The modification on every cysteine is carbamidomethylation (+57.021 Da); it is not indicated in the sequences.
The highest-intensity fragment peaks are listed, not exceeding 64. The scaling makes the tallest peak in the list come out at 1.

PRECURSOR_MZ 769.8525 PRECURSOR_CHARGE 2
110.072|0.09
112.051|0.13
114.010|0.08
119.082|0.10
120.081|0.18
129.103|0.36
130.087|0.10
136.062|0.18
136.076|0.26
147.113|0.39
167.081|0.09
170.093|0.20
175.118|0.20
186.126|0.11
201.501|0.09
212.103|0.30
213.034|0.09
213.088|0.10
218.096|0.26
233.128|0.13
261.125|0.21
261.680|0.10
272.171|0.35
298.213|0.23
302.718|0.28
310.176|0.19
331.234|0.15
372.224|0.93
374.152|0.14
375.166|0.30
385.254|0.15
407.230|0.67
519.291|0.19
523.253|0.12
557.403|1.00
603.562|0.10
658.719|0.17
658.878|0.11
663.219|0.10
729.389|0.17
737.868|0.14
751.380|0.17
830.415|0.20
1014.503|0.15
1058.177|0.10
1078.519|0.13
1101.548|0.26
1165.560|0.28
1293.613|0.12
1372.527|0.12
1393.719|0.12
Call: NMQSTM[+15.9949]TSEQLPR
Estimated probability: 99%
Calculated monoisotopic mass: 1537.6865 Da
Intensity explained: 19%
Cleavages seen: 7 of 12
Organism: Caenorhabditis elegans
Precursor neutral mass: 1537.690 Da
Identified fragments:
175.118 → y1
218.096 → a2
272.171 → y2
374.152 → b3
385.254 → y3
729.389 → y6
1078.519 → y9
1101.548 → y10-CH4SO
1165.560 → y10
1293.613 → y11

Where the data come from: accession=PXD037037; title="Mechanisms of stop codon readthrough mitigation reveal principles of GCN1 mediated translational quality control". Organisms in this study: Caenorhabditis elegans and Homo sapiens. The protease used was trypsin. Instrument: Q Exactive HF; fragmentation: HCD.